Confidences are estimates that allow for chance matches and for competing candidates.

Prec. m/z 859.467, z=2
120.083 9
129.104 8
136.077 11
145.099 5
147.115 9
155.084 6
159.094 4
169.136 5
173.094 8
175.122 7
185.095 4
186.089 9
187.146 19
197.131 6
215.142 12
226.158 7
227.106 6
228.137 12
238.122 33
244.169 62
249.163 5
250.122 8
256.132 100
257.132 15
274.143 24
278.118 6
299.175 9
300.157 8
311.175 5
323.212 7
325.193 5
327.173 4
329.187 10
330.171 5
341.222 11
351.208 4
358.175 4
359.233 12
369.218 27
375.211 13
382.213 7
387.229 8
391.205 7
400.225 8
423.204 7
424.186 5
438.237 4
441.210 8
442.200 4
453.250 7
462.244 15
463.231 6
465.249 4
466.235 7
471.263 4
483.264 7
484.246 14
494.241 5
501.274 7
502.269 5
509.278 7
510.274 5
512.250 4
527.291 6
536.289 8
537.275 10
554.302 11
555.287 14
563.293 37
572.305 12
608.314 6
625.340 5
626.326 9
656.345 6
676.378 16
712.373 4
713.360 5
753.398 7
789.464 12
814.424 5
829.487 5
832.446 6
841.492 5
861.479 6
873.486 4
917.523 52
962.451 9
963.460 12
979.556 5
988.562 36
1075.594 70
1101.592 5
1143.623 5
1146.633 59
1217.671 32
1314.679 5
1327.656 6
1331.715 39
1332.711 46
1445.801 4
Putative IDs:
* ATTINAASAGALITSMPK (confidence 90%)
Calculated monoisotopic mass: 1716.9080 Da
Explained intensity: 70%
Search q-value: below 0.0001
Order not fixed by the main ion series: A1-T2, G10-A11
What each peak is: 129.104 (y1-H2O); 145.099 (a2); 147.115 (y1); 155.084 (b2-H2O); 173.094 (b2); 186.089 (int(NA)); 187.146 (int(TI-CO)); 197.131 (int(TI-H2O)); 215.142 (int(TI)); 226.158 (y2-H2O); 228.137 (int(IN)); 244.169 (y2); 256.132 (b3-H2O); 274.143 (b3); 299.175 (int(INA)); 311.175 (int(TIN-H2O)); 329.187 (int(TIN)); 359.233 (a4); 369.218 (b4-H2O); 375.211 (y3); 387.229 (b4); 400.225 (int(TINA)); 462.244 (y4); 483.264 (b5-H2O); 484.246 (b5-NH3); 501.274 (b5); 554.302 (b6-H2O); 555.287 (b6-NH3); 563.293 (y5); 572.305 (b6); 625.340 (b7-H2O); 626.326 (b7-NH3); 676.378 (y6); 712.373 (b8-H2O); 713.360 (b8-NH3); 789.464 (y7); 917.523 (y9); 988.562 (y10); 1075.594 (y11); 1146.633 (y12); 1217.671 (y13); 1314.679 (y14-NH3); 1331.715 (y14); 1332.711 (y14 13C)

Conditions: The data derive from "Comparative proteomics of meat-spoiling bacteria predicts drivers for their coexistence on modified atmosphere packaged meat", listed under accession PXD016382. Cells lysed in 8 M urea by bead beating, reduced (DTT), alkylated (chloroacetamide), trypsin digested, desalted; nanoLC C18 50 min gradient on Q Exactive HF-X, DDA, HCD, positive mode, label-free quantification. Conditions of this sample: material: bacterial cells; medium: meat simulation medium; time: exponential growth phase. Digestion: trypsin. Mass spectrometer: Q Exactive HF-X. Fragmentation method: HCD.